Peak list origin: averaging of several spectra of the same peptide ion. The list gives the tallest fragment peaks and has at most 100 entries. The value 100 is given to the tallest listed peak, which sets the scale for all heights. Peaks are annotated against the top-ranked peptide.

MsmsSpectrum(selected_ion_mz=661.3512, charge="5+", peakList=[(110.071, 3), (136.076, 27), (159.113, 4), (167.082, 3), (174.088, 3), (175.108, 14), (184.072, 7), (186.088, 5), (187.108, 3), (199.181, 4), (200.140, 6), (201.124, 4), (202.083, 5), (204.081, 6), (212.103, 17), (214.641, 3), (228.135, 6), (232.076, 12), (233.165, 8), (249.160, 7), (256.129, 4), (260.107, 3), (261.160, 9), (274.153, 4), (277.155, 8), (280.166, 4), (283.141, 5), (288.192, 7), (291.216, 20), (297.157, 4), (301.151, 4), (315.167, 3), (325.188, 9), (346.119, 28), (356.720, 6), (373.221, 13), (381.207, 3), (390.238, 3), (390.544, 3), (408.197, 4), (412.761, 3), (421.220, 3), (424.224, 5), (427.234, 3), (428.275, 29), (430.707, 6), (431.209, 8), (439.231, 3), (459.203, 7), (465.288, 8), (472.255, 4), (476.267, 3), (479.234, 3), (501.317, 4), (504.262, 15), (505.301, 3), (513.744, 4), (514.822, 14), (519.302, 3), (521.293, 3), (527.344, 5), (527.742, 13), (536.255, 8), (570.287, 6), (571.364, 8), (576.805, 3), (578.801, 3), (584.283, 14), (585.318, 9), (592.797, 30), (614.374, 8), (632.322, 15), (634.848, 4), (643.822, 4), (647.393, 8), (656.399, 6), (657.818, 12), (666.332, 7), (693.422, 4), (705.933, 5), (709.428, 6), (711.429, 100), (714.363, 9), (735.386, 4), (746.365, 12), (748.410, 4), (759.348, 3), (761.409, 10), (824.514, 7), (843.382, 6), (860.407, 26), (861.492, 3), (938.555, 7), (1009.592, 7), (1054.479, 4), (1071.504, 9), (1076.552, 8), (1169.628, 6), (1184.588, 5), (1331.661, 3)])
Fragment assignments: 291.22 (y1 +K(+144.10)); 428.28 (y2 +H); 214.64 (y2^2); 527.34 (y3 +V); 614.37 (y4 +S); 711.43 (y5 +P); 824.51 (y6 +I); 412.76 (y6^2); 938.56 (y7 +N); 1009.59 (y8 +A); 505.30 (y8^2); 1169.63 (y9 +C(+57.02)); 585.32 (y9^2); 390.54 (y9^3); 634.85 (y10^2 +V); 735.39 (y12^2 +NS); 274.15 (b1 +(+144.10)-E); 373.22 (b2 +V); 504.26 (b3 +M); 632.32 (b4 +Q); 746.37 (b5 +N); 860.41 (b6 +N); 1071.50 (b8 +PN); 1184.59 (b9 +I); 1331.66 (b10 +F); 693.42 (y5-18); 576.81 (y9-17^2); 843.38 (b6-17); 1054.48 (b8-17); 476.27 (a3); 159.11 (int(SV-28)); 174.09 (int(NS-28)); 184.07 (int(NS-18)); 186.09 (int(AN)); 187.11 (int(SV)); 200.14 (int(NI-28)); 202.08 (int(NS)); 204.08 (int(C(+57.02)A-28)); 212.10 (int(NP)); 228.14 (int(NI)); 232.08 (int(C(+57.02)A)); 233.17 (int(IF-28)); 249.16 (int(IY-28)); 260.11 (int(MQ)); 261.16 (int(IF)); 277.16 (int(IY)); 283.14 (int(NSV-18)); 297.16 (int(INS-18)); 301.15 (int(NSV)); 315.17 (int(INS)); 325.19 (int(PNI)); 346.12 (int(C(+57.02)AN)); 390.24 (int(IYL)); 421.22 (int(PSVH)); 424.22 (int(FIY)); 439.23 (int(NPNI)); 459.20 (int(C(+57.02)ANI)); 472.26 (int(PNIF)); 748.41 (int(PNIFIY)); 110.07 (H immonium); 136.08 (Y immonium)
Leading candidate: (+144.10)-EVMQNNPNIFIYLINSVC(+57.02)ANIPSVHK(+144.10)
Reliability: 99%
Theoretical neutral mass: 3301.7195 Da
Matched intensity: 67%
Bonds covered: 20 of 25
Residues whose order the peaks leave open: P7-N8, I11-I14, N15-S16

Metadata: This one is from Plasmodium falciparum. Fragmented by HCD.